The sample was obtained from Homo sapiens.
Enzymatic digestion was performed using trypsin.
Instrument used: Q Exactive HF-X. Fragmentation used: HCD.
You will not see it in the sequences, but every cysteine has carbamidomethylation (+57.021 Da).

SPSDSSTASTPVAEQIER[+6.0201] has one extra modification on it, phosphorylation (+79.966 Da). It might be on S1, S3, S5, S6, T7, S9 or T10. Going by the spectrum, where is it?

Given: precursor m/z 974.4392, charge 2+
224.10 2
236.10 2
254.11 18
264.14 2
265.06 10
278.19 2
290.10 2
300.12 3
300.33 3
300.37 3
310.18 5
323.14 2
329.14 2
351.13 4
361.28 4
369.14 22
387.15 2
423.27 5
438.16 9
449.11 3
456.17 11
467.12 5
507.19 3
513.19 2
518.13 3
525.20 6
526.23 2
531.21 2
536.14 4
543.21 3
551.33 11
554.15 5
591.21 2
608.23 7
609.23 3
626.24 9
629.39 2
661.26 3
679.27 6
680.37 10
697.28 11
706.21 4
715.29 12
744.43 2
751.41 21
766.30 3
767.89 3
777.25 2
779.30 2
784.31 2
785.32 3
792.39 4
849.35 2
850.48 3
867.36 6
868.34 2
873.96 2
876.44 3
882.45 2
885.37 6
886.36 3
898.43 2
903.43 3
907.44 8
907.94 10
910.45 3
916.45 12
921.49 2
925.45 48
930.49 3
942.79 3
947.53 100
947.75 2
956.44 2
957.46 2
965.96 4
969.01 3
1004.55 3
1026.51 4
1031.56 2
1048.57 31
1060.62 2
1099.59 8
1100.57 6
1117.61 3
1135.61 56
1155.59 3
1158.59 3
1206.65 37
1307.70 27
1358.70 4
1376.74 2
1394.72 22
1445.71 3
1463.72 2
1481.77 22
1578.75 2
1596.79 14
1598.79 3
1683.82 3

Agreement with b(2) at 265.06 and y(16) at 1683.82 is found for S1 but not for S3. A fit to b(2) at 265.06, y(14) at 1481.77 and y(15) at 1596.79 is obtained with S1 and not with S5. It is S1, and not S6, that fits y(13) at 1394.72, y(14) at 1481.77 and y(15) at 1596.79. S1 carries the modification: S[+79.9663]PSDSSTASTPVAEQIER[+6.0201].

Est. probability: 0.99
Fragment assignments: 254.11 is b(3)-H3PO4, 265.06 is b(2), 290.10 is int(SDS), 300.12 is int(PSD), 310.18 is y(2), 329.14 is int(AEQ), 369.14 is b(4)-H3PO4, 387.15 is int(PSDS), 423.27 is y(3), 449.11 is b(4)-H2O, 456.17 is b(5)-H3PO4, 467.12 is b(4), 536.14 is b(5)-H2O, 543.21 is b(6)-H3PO4, 551.33 is y(4), 554.15 is b(5), 680.37 is y(5), 715.29 is b(8)-H3PO4, 751.41 is y(6), 850.48 is y(7), 925.45 is parent-H3PO4^2+, 930.49 is y(8)-NH3, 947.53 is y(8), 1031.56 is y(9)-NH3, 1048.57 is y(9), 1135.61 is y(10), 1206.65 is y(11), 1307.70 is y(12), 1394.72 is y(13), 1481.77 is y(14), 1596.79 is y(15), 1683.82 is y(16)